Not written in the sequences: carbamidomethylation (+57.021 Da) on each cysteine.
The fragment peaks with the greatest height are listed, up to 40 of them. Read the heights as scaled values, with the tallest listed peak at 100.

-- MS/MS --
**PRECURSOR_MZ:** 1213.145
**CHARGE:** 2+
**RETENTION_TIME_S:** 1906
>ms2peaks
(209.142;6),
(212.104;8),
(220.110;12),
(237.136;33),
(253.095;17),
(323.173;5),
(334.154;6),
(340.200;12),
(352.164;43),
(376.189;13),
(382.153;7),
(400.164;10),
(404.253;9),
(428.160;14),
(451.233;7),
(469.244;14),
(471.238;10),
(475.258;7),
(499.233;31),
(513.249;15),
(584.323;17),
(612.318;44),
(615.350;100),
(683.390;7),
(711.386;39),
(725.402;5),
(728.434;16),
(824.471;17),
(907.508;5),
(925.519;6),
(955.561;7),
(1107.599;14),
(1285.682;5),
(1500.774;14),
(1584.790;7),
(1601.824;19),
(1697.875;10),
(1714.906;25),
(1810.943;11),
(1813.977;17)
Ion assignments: 404.253 y3 | 615.350 y5 | 728.434 y6 | 955.561 y8 | 1285.682 y11 | 1500.774 y13 | 1601.824 y14 | 1714.906 y15 | 1813.977 y16 | 237.136 b2 | 352.164 b3 | 499.233 b4 | 612.318 b5 | 711.386 b6 | 824.471 b7 | 925.519 b8 | 1810.943 b16 | 334.154 b3-H2O | 907.508 b8-H2O | 209.142 a2 | 471.238 a4 | 584.323 a5 | 683.390 a6 | 212.104 int(PN) | 253.095 int(HD) | 340.200 int(PNK) | 376.189 int(DFL) | 400.164 int(HDF) | 469.244 int(PNKE) | 475.258 int(DFLV) | 513.249 int(HDFL)
Shortlist:
* VHDFLVLTSQSNENLLPNKEK, probability 0.99
Formula: C107H173N29O35
Bond coverage: 12 of 20
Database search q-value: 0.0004
Protein: High molecular weight rhoptry protein 2 (RhopH2, C0H571)
Species: Plasmodium falciparum

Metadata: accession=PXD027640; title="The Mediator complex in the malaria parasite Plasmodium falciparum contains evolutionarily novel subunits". Organism(s): Plasmodium falciparum 3D7. Protease used: trypsin. The instrument used was Q Exactive.